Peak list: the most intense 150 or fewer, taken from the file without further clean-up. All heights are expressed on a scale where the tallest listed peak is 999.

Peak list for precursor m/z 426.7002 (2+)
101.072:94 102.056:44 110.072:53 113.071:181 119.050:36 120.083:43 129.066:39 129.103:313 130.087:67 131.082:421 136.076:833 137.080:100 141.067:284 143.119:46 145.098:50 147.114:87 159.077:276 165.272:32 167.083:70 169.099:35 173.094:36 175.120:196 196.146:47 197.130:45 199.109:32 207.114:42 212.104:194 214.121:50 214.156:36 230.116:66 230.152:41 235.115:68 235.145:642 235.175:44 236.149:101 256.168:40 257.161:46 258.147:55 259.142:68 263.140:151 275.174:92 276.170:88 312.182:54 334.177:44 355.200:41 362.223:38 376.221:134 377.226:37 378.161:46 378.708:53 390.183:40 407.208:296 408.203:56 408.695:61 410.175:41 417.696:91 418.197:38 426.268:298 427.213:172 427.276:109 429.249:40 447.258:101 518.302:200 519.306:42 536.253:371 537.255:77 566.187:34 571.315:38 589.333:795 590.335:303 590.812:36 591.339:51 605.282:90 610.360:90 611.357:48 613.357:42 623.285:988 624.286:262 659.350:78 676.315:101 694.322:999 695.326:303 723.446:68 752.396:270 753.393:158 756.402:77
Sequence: GTASEMTR, 99%
Calculated monoisotopic mass: 851.3807 Da
Error: +6.0 ppm
Explained intensity: 42%
Bonds covered: 6 of 7
Neutral mass: 851.386 Da
Specificity: one end was not made by the enzyme
Marked peaks:
immonium E	102.056
a2	131.082
b2-H2O	141.067
internal TA-CO	145.098
b2	159.077
internal TA	173.094
y1	175.120
b3-H2O	212.104
b3	230.116
y2-NH3	259.142
y2	276.170
y3-NH3	390.183
y3	407.208
parent-H2O²⁺	417.696
parent-H2O²⁺ 13C	418.197
y4	536.253
y4 13C	537.255
y5	623.285
y5 13C	624.286
y6-H2O	676.315
y6	694.322
y6 13C	695.326

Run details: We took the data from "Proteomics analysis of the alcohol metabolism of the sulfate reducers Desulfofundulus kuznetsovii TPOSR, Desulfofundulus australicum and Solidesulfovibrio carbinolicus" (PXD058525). Conditions of this sample: material: cells; genotype: wild type; treatment: electron donor: methanol; dose: 20 mM; medium: sulfate basal medium with cobalt and vitamin B12; time: mid-exponential phase. Cleavage enzyme: trypsin. Measured on Orbitrap Exploris 480 (HCD).